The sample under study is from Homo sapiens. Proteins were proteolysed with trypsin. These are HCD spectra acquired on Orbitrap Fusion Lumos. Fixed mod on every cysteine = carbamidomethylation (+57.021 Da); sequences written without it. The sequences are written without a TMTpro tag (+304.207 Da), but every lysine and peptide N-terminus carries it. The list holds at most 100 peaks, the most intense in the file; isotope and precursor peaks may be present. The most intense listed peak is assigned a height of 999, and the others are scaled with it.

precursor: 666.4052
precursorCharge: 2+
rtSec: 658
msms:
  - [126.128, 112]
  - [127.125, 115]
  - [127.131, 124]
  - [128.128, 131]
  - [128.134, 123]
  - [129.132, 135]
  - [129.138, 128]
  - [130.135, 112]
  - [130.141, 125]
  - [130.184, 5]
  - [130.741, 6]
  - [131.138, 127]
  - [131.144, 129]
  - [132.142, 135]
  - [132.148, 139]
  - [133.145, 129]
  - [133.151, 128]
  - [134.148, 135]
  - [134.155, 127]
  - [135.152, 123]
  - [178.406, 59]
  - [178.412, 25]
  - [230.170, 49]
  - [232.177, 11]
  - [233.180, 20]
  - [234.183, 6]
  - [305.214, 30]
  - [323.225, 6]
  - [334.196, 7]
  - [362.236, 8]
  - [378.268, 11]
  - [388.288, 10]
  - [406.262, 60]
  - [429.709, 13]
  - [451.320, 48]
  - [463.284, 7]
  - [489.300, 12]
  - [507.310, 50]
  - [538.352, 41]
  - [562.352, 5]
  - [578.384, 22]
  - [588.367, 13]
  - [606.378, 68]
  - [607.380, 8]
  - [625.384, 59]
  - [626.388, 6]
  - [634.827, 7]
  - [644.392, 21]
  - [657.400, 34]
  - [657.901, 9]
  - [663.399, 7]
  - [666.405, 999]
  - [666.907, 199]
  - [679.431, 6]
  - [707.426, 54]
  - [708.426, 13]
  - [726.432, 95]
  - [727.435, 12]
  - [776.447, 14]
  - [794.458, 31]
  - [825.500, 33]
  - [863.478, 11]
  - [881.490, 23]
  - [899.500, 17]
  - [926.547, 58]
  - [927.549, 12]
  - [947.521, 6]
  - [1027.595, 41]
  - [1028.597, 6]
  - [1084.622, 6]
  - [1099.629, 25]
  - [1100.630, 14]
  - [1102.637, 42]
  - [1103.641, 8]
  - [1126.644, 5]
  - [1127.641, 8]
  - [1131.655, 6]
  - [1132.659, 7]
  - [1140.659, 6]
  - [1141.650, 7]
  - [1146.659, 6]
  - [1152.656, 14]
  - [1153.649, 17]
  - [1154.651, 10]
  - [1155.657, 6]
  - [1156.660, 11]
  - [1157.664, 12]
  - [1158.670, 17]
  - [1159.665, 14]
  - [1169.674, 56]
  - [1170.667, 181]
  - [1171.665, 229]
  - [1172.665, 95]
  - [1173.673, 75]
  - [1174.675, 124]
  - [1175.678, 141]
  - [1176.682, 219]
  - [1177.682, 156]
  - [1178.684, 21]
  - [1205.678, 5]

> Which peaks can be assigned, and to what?
666.405: precursor²⁺, 666.907: precursor²⁺+i, 132.148: reporter ion, 129.132: reporter ion, 132.142: reporter ion, 134.148: reporter ion, 128.128: reporter ion, 131.144: reporter ion, 133.145: reporter ion, 133.151: reporter ion, 129.138: reporter ion, 134.155: reporter ion, 131.138: reporter ion, 130.141: reporter ion, 127.131: reporter ion, 128.134: reporter ion, 135.152: reporter ion, 127.125: reporter ion, 126.128: reporter ion, 130.135: reporter ion, 726.432: y4, 606.378: b3, 406.262: b1, 625.384: y3, 926.547: y6, 707.426: b4, 507.310: b2, 451.320: y1, 538.352: y2, 657.400: precursor-H2O²⁺, 825.500: y5, 794.458: b5, 305.214: intact tag, 881.490: b6, 578.384: a3, 776.447: b5-H2O, 708.426: y4-H2O, 588.367: b3-H2O, 727.435: y4+i, 489.300: b2-H2O, 927.549: y6+i, 863.478: b6-H2O, 378.268: a1, 657.901: precursor-H2O²⁺+i, 607.380: b3+i, 626.388: y3+i, 679.431: a4

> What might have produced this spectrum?
1. TTVTSSK (firm, 99%)

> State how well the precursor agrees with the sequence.
The calculated m/z comes out at 666.4049, for an error of +0.4 ppm.

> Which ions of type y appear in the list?
y1, y2, y3, y4, y5 and y6.

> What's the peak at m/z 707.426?
Peak m/z 707.426 -> b4: the first 4 residues (TTVT), charge 1+.